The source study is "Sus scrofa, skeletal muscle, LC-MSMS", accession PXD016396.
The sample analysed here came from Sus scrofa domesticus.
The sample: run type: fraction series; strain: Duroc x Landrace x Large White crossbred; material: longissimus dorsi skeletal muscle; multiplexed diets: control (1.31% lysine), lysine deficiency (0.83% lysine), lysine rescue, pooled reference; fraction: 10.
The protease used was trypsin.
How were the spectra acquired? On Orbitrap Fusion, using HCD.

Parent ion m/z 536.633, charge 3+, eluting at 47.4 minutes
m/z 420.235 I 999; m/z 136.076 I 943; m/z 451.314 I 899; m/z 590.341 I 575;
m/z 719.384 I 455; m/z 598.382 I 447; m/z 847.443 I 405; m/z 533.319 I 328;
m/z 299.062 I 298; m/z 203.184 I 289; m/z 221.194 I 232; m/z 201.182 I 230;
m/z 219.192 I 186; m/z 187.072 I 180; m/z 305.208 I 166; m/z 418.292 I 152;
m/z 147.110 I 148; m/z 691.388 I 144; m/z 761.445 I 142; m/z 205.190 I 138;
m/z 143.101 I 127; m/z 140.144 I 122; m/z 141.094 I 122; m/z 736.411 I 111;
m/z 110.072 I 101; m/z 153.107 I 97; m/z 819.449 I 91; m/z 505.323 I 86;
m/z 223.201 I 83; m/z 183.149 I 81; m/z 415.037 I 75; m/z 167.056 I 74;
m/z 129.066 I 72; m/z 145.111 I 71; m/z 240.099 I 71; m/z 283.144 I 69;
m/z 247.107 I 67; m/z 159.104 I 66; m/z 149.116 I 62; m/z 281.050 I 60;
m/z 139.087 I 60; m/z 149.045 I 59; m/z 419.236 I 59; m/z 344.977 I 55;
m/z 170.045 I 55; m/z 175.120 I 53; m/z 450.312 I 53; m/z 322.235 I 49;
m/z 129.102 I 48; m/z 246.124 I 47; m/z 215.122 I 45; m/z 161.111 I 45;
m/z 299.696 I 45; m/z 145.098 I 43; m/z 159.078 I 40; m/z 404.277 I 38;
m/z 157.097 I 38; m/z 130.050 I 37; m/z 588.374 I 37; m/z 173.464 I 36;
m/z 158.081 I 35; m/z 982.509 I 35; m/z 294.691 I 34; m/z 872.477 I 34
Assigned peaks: Y immonium 136.076; internal GE 187.072; y(2) 2+ 299.696; b(1) 420.235; y(1) 451.314; a(2) 505.323; b(2) 533.319; b(3) 590.341; y(2) 598.382; a(4) 691.388; b(4) 719.384; y(3) 761.445; a(5) 819.449; b(5) 847.443; y(4)-NH3 872.477
Candidate sequences:
#1 [iTRAQ8plex]-DLGEQYFK[iTRAQ8plex], probability 99%
PTMs: an iTRAQ 8-plex tag on the N-terminus and an iTRAQ 8-plex tag on K8
Bonds covered: 7 of 7
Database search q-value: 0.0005
Residues the ladder does not order: none